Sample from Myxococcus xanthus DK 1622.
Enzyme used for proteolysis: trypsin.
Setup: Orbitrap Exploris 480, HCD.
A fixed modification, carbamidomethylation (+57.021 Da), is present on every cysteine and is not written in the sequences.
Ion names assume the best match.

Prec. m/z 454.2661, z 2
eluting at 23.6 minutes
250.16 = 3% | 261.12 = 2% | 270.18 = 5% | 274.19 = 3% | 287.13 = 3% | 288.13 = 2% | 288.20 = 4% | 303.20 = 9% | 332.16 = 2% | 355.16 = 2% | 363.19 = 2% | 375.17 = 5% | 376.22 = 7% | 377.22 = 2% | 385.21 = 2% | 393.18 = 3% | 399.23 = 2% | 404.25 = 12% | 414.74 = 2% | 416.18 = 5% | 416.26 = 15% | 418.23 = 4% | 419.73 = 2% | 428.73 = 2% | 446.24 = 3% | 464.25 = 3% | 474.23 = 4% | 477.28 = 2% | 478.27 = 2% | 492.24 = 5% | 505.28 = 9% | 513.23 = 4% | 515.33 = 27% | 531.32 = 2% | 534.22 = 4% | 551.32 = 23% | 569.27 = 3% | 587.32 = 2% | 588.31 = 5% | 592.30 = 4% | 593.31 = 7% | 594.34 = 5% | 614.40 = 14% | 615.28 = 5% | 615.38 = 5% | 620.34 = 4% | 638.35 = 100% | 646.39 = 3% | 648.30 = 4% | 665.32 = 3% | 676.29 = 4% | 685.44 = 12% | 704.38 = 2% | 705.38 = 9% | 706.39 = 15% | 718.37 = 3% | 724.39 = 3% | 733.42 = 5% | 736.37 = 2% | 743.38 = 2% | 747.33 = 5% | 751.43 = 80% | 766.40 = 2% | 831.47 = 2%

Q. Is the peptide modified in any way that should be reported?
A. No modifications to list.

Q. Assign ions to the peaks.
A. 303.20 [y3 +GVK]; 404.25 [y4 +T]; 551.32 [y5 +F]; 638.35 [y6 +S]; 751.43 [y7 +I]; 376.22 [y7^2]; 270.18 [b3 +GVI]; 620.34 [y6-H2O]; 733.42 [y7-H2O]; 587.32 [b6-H2O]; 393.18 [int(SFTG)]

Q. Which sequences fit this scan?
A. GVISFTGVK
Reliability: almost certain, 99%
Close rivals: none close
Another precursor seems to contribute: TGQEPYAVVQLR, charge 3, m/z 454.25; its peaks: 287.13 [b3]; 288.20 [y2]; 416.18 [b4]; 416.26 [y3]; 515.33 [y4]; 614.40 [y5]; 676.29 [b6]; 685.44 [y6]; 747.33 [b7]